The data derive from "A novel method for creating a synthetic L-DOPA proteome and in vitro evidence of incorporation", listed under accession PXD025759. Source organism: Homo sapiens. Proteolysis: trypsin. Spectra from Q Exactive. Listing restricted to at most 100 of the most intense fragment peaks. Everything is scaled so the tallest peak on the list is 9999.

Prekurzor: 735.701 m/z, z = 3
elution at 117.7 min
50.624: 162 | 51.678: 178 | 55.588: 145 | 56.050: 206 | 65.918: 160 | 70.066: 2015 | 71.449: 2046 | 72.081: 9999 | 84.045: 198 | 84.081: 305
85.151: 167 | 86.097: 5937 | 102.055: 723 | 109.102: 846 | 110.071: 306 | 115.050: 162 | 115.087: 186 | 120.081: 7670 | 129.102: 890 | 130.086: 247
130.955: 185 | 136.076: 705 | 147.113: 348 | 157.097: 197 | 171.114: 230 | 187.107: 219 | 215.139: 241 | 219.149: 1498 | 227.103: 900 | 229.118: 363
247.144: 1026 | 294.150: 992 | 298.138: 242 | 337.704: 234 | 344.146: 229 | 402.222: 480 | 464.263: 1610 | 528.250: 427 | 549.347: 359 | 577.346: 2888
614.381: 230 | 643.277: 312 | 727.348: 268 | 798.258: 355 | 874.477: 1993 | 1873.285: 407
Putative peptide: [Carbamyl]-LHLGIPEAVFVEDVDSFM[Oxidation]K, 90%
Modified residues: carbamylation on the N-terminus and oxidation on M18; Chemical formula: C100H153N23O31S; Calculated mass: 2204.0824 Da; Matched intensity: 84%; Bond coverage: 9 of 18; Taxon: Homo sapiens; Precursor neutral mass: 2204.081 Da; Residues the ladder does not order: H2-G4, V9-V14, S16-M18
Ion assignments: {"imm P": 70.066, "imm V": 72.081, "imm E-H2O": 84.045, "imm K-NH3": 84.081, "imm L/I": 86.097, "imm E": 102.055, "imm H": 110.071, "imm F": 120.081, "a1+": 129.102, "y1-NH3+": 130.086, "y1+": 147.113, "b1+": 157.097, "int(LG)": 171.114, "int(VF-CO)": 219.149, "int(PE)": 227.103, "int(VE)": 229.118, "int(VF)": 247.144, "int(PEA)": 298.138, "b6++": 337.704, "int(VED)": 344.146, "b7++": 402.222, "b4+": 464.263, "y4+": 528.250, "a5+": 549.347, "b5+": 577.346, "y5+": 643.277, "b8+": 874.477}